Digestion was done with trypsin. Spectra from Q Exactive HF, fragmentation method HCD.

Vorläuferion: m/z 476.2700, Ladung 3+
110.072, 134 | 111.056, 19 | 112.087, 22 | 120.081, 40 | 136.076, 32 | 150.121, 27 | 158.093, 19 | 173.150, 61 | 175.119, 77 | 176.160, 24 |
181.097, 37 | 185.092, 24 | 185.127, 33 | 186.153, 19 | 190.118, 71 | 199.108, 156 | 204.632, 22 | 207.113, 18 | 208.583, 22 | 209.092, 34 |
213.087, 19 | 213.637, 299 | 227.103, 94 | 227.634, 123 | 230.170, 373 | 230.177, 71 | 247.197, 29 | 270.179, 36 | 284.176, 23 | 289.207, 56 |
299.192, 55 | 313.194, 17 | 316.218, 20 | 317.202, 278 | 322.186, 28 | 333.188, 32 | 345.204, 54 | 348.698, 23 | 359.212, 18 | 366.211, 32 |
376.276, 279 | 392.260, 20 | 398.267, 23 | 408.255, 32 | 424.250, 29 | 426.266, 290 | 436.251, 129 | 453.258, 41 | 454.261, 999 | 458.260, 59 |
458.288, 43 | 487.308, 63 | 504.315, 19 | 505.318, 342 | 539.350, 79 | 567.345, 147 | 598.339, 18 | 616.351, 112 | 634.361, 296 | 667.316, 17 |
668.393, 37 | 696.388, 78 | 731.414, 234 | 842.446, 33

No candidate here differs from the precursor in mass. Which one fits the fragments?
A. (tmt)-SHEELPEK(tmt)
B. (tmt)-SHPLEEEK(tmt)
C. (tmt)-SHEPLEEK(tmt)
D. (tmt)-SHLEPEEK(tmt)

Option D. Matched ions (b and y): 5 for A, 6 for B, 6 for C and 12 for D.

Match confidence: 99%
Fragment ions: 110.072 -> imm(H), 199.108 -> int(EP-CO), 209.092 -> int(EP-H2O), 227.103 -> int(EP), 227.634 -> b2^2+, 230.170 -> whole tag, 284.176 -> b3^2+, 289.207 -> a1, 317.202 -> b1, 348.698 -> b4^2+, 366.211 -> y4^2+, 376.276 -> y1, 426.266 -> a2, 436.251 -> b2-H2O, 454.261 -> b2, 487.308 -> y2-H2O, 505.318 -> y2, 539.350 -> a3, 567.345 -> b3, 616.351 -> y3-H2O, 634.361 -> y3, 668.393 -> a4, 696.388 -> b4, 731.414 -> y4, 842.446 -> y5-H2O